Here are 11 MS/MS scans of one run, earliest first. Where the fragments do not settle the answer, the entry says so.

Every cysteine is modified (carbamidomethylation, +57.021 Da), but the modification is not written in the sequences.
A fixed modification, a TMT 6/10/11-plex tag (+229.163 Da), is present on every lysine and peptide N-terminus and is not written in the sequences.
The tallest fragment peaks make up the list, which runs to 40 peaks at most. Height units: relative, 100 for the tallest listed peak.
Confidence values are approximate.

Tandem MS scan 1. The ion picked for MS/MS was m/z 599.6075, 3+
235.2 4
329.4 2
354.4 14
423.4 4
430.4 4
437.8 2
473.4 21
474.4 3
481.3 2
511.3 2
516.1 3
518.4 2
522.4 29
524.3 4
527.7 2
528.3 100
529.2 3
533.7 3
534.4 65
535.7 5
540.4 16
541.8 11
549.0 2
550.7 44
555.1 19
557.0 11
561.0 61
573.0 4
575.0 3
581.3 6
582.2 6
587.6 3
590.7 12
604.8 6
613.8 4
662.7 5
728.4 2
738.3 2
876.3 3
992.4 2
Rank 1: QSHSS[Phospho]SS[Phospho]PHPK
P(correct): 0.40
Alternative assignments: QSHS[Phospho]SSS[Phospho]PHPK [0.30]; QSHSSS[Phospho]S[Phospho]PHPK [0.10]
Same sequence; the site is what is uncertain.
Measured neutral mass: 1795.801 Da
What each peak is for the leading candidate:
235.2 4 unknown
329.4 2 unknown
354.4 14 y4++
423.4 4 unknown
430.4 4 unknown
437.8 2 unknown
473.4 21 y2
474.4 3 y2 isotope
481.3 2 y6++
511.3 2 unknown
516.1 3 unknown
518.4 2 unknown
522.4 29 unknown
524.3 4 unknown
527.7 2 unknown
528.3 100 unknown
529.2 3 unknown
533.7 3 unknown
534.4 65 unknown
535.7 5 unknown
540.4 16 unknown
541.8 11 unknown
549.0 2 unknown
550.7 44 unknown
555.1 19 unknown
557.0 11 unknown
561.0 61 unknown
573.0 4 unknown
575.0 3 unknown
581.3 6 unknown
582.2 6 unknown
587.6 3 unknown
590.7 12 unknown
604.8 6 unknown
613.8 4 b9-H3PO4++
662.7 5 unknown
728.4 2 unknown
738.3 2 b5-H3PO4
876.3 3 unknown
992.4 2 b7-H3PO4

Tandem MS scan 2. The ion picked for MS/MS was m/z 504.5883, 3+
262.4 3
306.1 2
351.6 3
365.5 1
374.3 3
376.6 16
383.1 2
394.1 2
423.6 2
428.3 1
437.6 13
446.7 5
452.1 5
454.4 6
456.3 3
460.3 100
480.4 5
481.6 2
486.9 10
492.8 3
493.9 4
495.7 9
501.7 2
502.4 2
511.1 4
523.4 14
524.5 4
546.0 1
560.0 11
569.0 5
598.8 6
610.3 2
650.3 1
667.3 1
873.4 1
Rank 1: TYSS[Phospho]PGSFK
P(correct): 0.65
Alternative assignments: TYS[Phospho]SPGSFK [0.25]
Same sequence; the site is what is uncertain.
Protein: Zinc finger CCHC domain-containing protein 7 (ZCCHC7, Q8N3Z6)
Protein's organism: Homo sapiens
Measured neutral mass: 1510.743 Da
What each peak is for the leading candidate:
262.4 3 y2++
306.1 2 unknown
351.6 3 unknown
365.5 1 unknown
374.3 3 unknown
376.6 16 unknown
383.1 2 unknown
394.1 2 unknown
423.6 2 unknown
428.3 1 unknown
437.6 13 unknown
446.7 5 unknown
452.1 5 unknown
454.4 6 unknown
456.3 3 unknown
460.3 100 unknown
480.4 5 unknown
481.6 2 unknown
486.9 10 unknown
492.8 3 unknown
493.9 4 unknown
495.7 9 b7++
501.7 2 unknown
502.4 2 unknown
511.1 4 unknown
523.4 14 y2
524.5 4 y2 isotope
546.0 1 unknown
560.0 11 b8-H2O++
569.0 5 b8++
598.8 6 unknown
610.3 2 unknown
650.3 1 b4-H3PO4
667.3 1 unknown
873.4 1 unknown

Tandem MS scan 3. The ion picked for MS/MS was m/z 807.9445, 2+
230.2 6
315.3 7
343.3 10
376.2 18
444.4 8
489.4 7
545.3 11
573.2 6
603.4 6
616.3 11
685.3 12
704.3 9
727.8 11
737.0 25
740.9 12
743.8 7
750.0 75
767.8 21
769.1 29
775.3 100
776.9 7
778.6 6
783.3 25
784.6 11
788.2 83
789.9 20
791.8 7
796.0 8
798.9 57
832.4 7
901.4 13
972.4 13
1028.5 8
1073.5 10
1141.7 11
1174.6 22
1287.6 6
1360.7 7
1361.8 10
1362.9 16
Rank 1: LTTAS[Phospho]QTNIK
P(correct): 0.98
Modified residues: phosphorylation on S5
Error: -3.1 ppm
Protein: U3 small nucleolar RNA-associated protein NOL7 (NOL7, Q9UMY1)
Protein's organism: Homo sapiens
Measured neutral mass: 1613.874 Da
What each peak is:
230.2 6 unknown
315.3 7 a1
343.3 10 b1
376.2 18 y1
444.4 8 b2
489.4 7 y2
545.3 11 b3
573.2 6 unknown
603.4 6 y3
616.3 11 b4
685.3 12 b5-H3PO4
704.3 9 y4
727.8 11 unknown
737.0 25 unknown
740.9 12 unknown
743.8 7 unknown
750.0 75 unknown
767.8 21 unknown
769.1 29 unknown
775.3 100 unknown
776.9 7 unknown
778.6 6 unknown
783.3 25 b5
784.6 11 unknown
788.2 83 unknown
789.9 20 unknown
791.8 7 unknown
796.0 8 unknown
798.9 57 precursor-H2O++
832.4 7 y5
901.4 13 y6-H3PO4
972.4 13 y7-H3PO4
1028.5 8 b8-H3PO4
1073.5 10 y8-H3PO4
1141.7 11 b9-H3PO4
1174.6 22 y9-H3PO4
1287.6 6 unknown
1360.7 7 unknown
1361.8 10 unknown
1362.9 16 unknown

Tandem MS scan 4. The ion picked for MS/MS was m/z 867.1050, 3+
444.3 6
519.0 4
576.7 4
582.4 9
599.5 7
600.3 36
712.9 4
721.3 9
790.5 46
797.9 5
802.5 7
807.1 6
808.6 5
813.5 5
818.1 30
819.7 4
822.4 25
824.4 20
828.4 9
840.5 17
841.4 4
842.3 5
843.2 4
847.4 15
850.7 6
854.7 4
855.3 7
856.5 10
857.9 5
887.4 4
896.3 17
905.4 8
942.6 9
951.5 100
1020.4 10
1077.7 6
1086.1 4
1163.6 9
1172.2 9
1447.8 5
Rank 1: TLSS[Phospho]PSNRPSGETSVPPPPAVGR
P(correct): 0.80
Alternative assignments: TLS[Phospho]SPSNRPSGETSVPPPPAVGR [0.10]
Same sequence; the site is what is uncertain.
Protein: Ataxin-2-like protein (ATXN2L, Q8WWM7)
Protein's organism: Homo sapiens
Measured neutral mass: 2598.293 Da
What each peak is for the leading candidate:
444.3 6 b2
519.0 4 unknown
576.7 4 unknown
582.4 9 unknown
599.5 7 unknown
600.3 36 b4-H3PO4
712.9 4 b12-H3PO4++
721.3 9 unknown
790.5 46 y8
797.9 5 unknown
802.5 7 y16++
807.1 6 b14-H3PO4++
808.6 5 unknown
813.5 5 unknown
818.1 30 unknown
819.7 4 unknown
822.4 25 unknown
824.4 20 unknown
828.4 9 unknown
840.5 17 unknown
841.4 4 unknown
842.3 5 unknown
843.2 4 unknown
847.4 15 unknown
850.7 6 y17-H2O++
854.7 4 unknown
855.3 7 unknown
856.5 10 unknown
857.9 5 unknown
887.4 4 unknown
896.3 17 unknown
905.4 8 unknown
942.6 9 y19-H2O++
951.5 100 y19++
1020.4 10 unknown
1077.7 6 y11
1086.1 4 unknown
1163.6 9 unknown
1172.2 9 unknown
1447.8 5 y15

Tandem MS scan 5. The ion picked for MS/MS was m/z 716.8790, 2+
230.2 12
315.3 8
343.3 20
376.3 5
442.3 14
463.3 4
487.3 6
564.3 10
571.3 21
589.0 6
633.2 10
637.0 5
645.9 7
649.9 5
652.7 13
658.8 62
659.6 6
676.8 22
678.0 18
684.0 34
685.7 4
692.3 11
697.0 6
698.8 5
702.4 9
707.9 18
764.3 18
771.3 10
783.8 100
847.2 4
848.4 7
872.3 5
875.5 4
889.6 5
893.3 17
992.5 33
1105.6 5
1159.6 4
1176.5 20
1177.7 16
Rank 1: IVEMS[Phospho]TSK
P(correct): 0.90
Alternative assignments: IVEMST[Phospho]SK [0.05]
Same sequence; the site is what is uncertain.
Modified residues: phosphorylation on S5
Error: -1.1 ppm
Measured neutral mass: 1431.743 Da
What each peak is for the leading candidate:
230.2 12 unknown
315.3 8 a1
343.3 20 b1
376.3 5 y1
442.3 14 b2
463.3 4 y2
487.3 6 y6-H2O++
564.3 10 y3
571.3 21 b3
589.0 6 unknown
633.2 10 y4-H3PO4
637.0 5 unknown
645.9 7 unknown
649.9 5 unknown
652.7 13 unknown
658.8 62 unknown
659.6 6 unknown
676.8 22 unknown
678.0 18 unknown
684.0 34 unknown
685.7 4 unknown
692.3 11 unknown
697.0 6 unknown
698.8 5 unknown
702.4 9 b4
707.9 18 precursor-H2O++
764.3 18 y5-H3PO4
771.3 10 b5-H3PO4
783.8 100 unknown
847.2 4 unknown
848.4 7 unknown
872.3 5 b6-H3PO4
875.5 4 unknown
889.6 5 unknown
893.3 17 y6-H3PO4
992.5 33 y7-H3PO4
1105.6 5 unknown
1159.6 4 unknown
1176.5 20 unknown
1177.7 16 unknown

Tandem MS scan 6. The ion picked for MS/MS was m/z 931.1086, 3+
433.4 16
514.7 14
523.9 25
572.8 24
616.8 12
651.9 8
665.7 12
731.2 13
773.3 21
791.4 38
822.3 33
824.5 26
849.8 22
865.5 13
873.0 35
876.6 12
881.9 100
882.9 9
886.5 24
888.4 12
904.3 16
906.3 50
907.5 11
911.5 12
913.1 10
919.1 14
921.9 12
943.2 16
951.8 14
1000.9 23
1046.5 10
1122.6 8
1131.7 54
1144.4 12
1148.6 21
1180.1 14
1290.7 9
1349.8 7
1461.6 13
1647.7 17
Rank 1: KSS[Phospho]TSDWPTDNQDGWDGK
P(correct): 0.30
Alternative assignments: KS[Phospho]STSDWPTDNQDGWDGK [0.25]; KSSTS[Phospho]DWPTDNQDGWDGK [0.20]; KSST[Phospho]SDWPTDNQDGWDGK [0.15]
Same sequence; the site is what is uncertain.
Protein: Histone acetyltransferase KAT6A (KAT6A, Q92794)
Protein's organism: Homo sapiens
Measured neutral mass: 2790.304 Da
What each peak is for the leading candidate:
433.4 16 y2
514.7 14 unknown
523.9 25 b6-H3PO4++
572.8 24 b6++
616.8 12 b7-H3PO4++
651.9 8 unknown
665.7 12 b7++ or b8-H3PO4++
731.2 13 y11++
773.3 21 b10-H3PO4++ or y5-H2O
791.4 38 y5
822.3 33 b10++
824.5 26 y12++
849.8 22 unknown
865.5 13 unknown
873.0 35 y13-H2O++
876.6 12 unknown
881.9 100 y13++
882.9 9 unknown
886.5 24 unknown
888.4 12 y6-H2O
904.3 16 unknown
906.3 50 y6
907.5 11 y6 isotope
911.5 12 unknown
913.1 10 unknown
919.1 14 unknown
921.9 12 unknown
943.2 16 unknown
951.8 14 unknown
1000.9 23 b13++
1046.5 10 b6-H3PO4
1122.6 8 b15++
1131.7 54 unknown
1144.4 12 b6
1148.6 21 y8
1180.1 14 b16++
1290.7 9 unknown
1349.8 7 unknown
1461.6 13 y11
1647.7 17 y12

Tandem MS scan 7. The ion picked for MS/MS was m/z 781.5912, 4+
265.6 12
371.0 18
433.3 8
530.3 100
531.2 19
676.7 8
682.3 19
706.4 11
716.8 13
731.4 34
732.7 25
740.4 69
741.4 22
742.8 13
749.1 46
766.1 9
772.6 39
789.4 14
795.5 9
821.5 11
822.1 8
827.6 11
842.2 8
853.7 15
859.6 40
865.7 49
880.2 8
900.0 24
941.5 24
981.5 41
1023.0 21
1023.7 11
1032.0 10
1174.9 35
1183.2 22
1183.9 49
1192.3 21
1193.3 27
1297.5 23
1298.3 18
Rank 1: LDS[Phospho]SEMDHSENEDYTM[Oxidation]SSPLPGK
P(correct): 0.25
Alternative assignments: LDSS[Phospho]EMDHSENEDYTM[Oxidation]SSPLPGK [0.20]; LDSSEMDHS[Phospho]ENEDYTM[Oxidation]SSPLPGK [0.15]; LDSSEMDHSENEDY[Phospho]TM[Oxidation]SSPLPGK [0.10]
Same sequence; the site is what is uncertain.
Measured neutral mass: 3122.336 Da
What each peak is for the leading candidate:
265.6 12 y3++
371.0 18 y5++
433.3 8 y2
530.3 100 y3
531.2 19 y3 isotope
676.7 8 unknown
682.3 19 unknown
706.4 11 unknown
716.8 13 unknown
731.4 34 unknown
732.7 25 unknown
740.4 69 y5
741.4 22 y5 isotope
742.8 13 unknown
749.1 46 unknown
766.1 9 unknown
772.6 39 unknown
789.4 14 unknown
795.5 9 unknown
821.5 11 unknown
822.1 8 unknown
827.6 11 y6
842.2 8 b12++ or y13++
853.7 15 unknown
859.6 40 unknown
865.7 49 unknown
880.2 8 unknown
900.0 24 b13++
941.5 24 y15-H2O++
981.5 41 b14++
1023.0 21 b15-H2O++
1023.7 11 unknown
1032.0 10 b15++
1174.9 35 unknown
1183.2 22 unknown
1183.9 49 unknown
1192.3 21 b19-H3PO4++ or b18++
1193.3 27 unknown
1297.5 23 b20++ or b21-H3PO4++
1298.3 18 unknown

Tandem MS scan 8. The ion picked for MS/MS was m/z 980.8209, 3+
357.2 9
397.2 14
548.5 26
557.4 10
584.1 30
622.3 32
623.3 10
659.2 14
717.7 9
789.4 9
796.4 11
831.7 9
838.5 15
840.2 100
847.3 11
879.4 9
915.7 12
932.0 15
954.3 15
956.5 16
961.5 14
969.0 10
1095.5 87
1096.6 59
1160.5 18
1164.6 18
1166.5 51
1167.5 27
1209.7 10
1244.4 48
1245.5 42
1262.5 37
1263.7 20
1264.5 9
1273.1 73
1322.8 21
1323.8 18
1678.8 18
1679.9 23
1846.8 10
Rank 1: S[Phospho]PQPQNTSLPMQGVAPTTHTIAQAR
P(correct): 0.90
Modified residues: phosphorylation on S1
Error: -4.0 ppm
Protein: INO80 complex subunit D (INO80D, Q53TQ3)
Protein's organism: Homo sapiens
Measured neutral mass: 2939.441 Da
What each peak is:
357.2 9 y3-NH3
397.2 14 b1
548.5 26 y10++
557.4 10 unknown
584.1 30 y11++
622.3 32 b3
623.3 10 b3 isotope
659.2 14 y6
717.7 9 unknown
789.4 9 b13-H3PO4++
796.4 11 y7
831.7 9 unknown
838.5 15 b13++
840.2 100 y16++
847.3 11 b5
879.4 9 unknown
915.7 12 unknown
932.0 15 unknown
954.3 15 unknown
956.5 16 unknown
961.5 14 b6
969.0 10 unknown
1095.5 87 y10
1096.6 59 y10 isotope
1160.5 18 y22++
1164.6 18 b9-H3PO4
1166.5 51 y11
1167.5 27 y11 isotope
1209.7 10 unknown
1244.4 48 b9-H2O
1245.5 42 b9-H2O isotope
1262.5 37 b9
1263.7 20 b9 isotope
1264.5 9 unknown
1273.1 73 y24++
1322.8 21 y13
1323.8 18 y13 isotope
1678.8 18 y16
1679.9 23 unknown
1846.8 10 unknown

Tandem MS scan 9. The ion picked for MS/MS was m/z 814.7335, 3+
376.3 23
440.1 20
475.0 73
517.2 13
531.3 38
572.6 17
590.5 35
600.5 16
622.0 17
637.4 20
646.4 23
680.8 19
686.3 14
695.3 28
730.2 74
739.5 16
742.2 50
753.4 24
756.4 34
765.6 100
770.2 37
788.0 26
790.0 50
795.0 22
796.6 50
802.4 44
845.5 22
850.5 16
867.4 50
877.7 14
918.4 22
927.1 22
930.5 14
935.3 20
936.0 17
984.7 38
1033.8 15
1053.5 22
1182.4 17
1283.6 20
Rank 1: MFPHHS[Phospho]ITESVNYDVK
P(correct): 0.95
Modified residues: phosphorylation on S6
Error: -2.8 ppm
Protein: Nuclear pore complex protein Nup133 (NUP133, Q8WUM0)
Protein's organism: Homo sapiens
Measured neutral mass: 2441.179 Da
What each peak is:
376.3 23 y1
440.1 20 b5++
475.0 73 b6-H3PO4++
517.2 13 unknown
531.3 38 b7-H3PO4++ or b12-H3PO4+++
572.6 17 unknown
590.5 35 unknown
600.5 16 unknown
622.0 17 unknown
637.4 20 unknown
646.4 23 b9-H3PO4++
680.8 19 unknown
686.3 14 b9-H2O++
695.3 28 b9++
730.2 74 unknown
739.5 16 b11-H3PO4++
742.2 50 b4
753.4 24 y4
756.4 34 unknown
765.6 100 unknown
770.2 37 unknown
788.0 26 unknown
790.0 50 unknown
795.0 22 unknown
796.6 50 b12-H3PO4++
802.4 44 unknown
845.5 22 b12++
850.5 16 unknown
867.4 50 y5
877.7 14 b13-H3PO4++
918.4 22 unknown
927.1 22 b13++
930.5 14 unknown
935.3 20 b14-H3PO4++
936.0 17 unknown
984.7 38 b14++ or b15-H3PO4++
1033.8 15 b15++
1053.5 22 y7
1182.4 17 y8
1283.6 20 y9

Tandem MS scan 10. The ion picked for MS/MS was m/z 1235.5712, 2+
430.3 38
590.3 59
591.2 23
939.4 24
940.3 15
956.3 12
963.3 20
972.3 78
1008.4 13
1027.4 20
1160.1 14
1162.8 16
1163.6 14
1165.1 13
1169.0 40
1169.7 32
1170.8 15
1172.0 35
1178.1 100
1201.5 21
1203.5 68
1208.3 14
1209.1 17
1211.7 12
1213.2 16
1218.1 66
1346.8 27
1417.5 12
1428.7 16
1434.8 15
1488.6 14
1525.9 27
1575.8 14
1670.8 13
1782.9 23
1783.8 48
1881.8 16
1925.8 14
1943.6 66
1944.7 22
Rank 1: LSPPSSSAASSYS[Phospho]FSDLNSTR
P(correct): 0.40
Alternative assignments: LSPPSSSAASS[Phospho]YSFSDLNSTR [0.10]; LSPPSSSAASSYSFS[Phospho]DLNSTR [0.10]; LSPPSSSAAS[Phospho]SYSFSDLNSTR [0.10]
Same sequence; the site is what is uncertain.
Measured neutral mass: 2469.128 Da
What each peak is for the leading candidate:
430.3 38 b2
590.3 59 y5
591.2 23 y5 isotope
939.4 24 y8
940.3 15 y8 isotope
956.3 12 b8
963.3 20 unknown
972.3 78 y18++ or y19-H3PO4++
1008.4 13 y9-H3PO4
1027.4 20 b9
1160.1 14 unknown
1162.8 16 unknown
1163.6 14 unknown
1165.1 13 unknown
1169.0 40 unknown
1169.7 32 unknown
1170.8 15 unknown
1172.0 35 unknown
1178.1 100 unknown
1201.5 21 b11
1203.5 68 unknown
1208.3 14 unknown
1209.1 17 unknown
1211.7 12 unknown
1213.2 16 unknown
1218.1 66 unknown
1346.8 27 b12-H2O
1417.5 12 unknown
1428.7 16 unknown
1434.8 15 unknown
1488.6 14 unknown
1525.9 27 unknown
1575.8 14 unknown
1670.8 13 unknown
1782.9 23 b16-H3PO4
1783.8 48 unknown
1881.8 16 unknown
1925.8 14 y18-H2O
1943.6 66 y18
1944.7 22 y18 isotope

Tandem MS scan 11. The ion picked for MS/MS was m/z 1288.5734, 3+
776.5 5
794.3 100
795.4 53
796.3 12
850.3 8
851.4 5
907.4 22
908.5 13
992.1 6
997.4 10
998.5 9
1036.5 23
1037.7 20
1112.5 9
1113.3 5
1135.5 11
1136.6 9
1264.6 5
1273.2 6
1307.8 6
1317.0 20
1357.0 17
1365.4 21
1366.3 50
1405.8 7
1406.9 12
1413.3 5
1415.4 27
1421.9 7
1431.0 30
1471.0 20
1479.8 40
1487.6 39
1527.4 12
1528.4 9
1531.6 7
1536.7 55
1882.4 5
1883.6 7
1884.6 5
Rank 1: DYNDLFDGDDMS[Phospho]NAGDFLNDNAVEIPSFSK
P(correct): 0.90
Modified residues: phosphorylation on S12
Error: +0.5 ppm
Protein: WD repeat and HMG-box DNA-binding protein 1 (WDHD1, O75717)
Protein's organism: Homo sapiens
Measured neutral mass: 3862.698 Da
What each peak is:
776.5 5 y5-H2O
794.3 100 y5
795.4 53 y5 isotope
796.3 12 unknown
850.3 8 b5
851.4 5 b5 isotope
907.4 22 y6
908.5 13 y6 isotope
992.1 6 unknown
997.4 10 b6
998.5 9 unknown
1036.5 23 y7
1037.7 20 unknown
1112.5 9 b7
1113.3 5 b7 isotope
1135.5 11 y8
1136.6 9 y8 isotope
1264.6 5 unknown
1273.2 6 unknown
1307.8 6 unknown
1317.0 20 unknown
1357.0 17 unknown
1365.4 21 b23-H3PO4++ or b22++
1366.3 50 unknown
1405.8 7 unknown
1406.9 12 unknown
1413.3 5 unknown
1415.4 27 unknown
1421.9 7 unknown
1431.0 30 unknown
1471.0 20 unknown
1479.8 40 unknown
1487.6 39 unknown
1527.4 12 unknown
1528.4 9 unknown
1531.6 7 y12-H2O
1536.7 55 unknown
1882.4 5 unknown
1883.6 7 unknown
1884.6 5 unknown

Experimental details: The sample under study is from Homo sapiens. Conditions of this sample: strain: HEK293T; material: cells; extract: phosphopeptide enrichment (Fe-NTA); fraction: 6. Protease: trypsin. Acquired on Orbitrap Fusion Lumos with CID. Fragment m/z values are accurate only to about 0.5.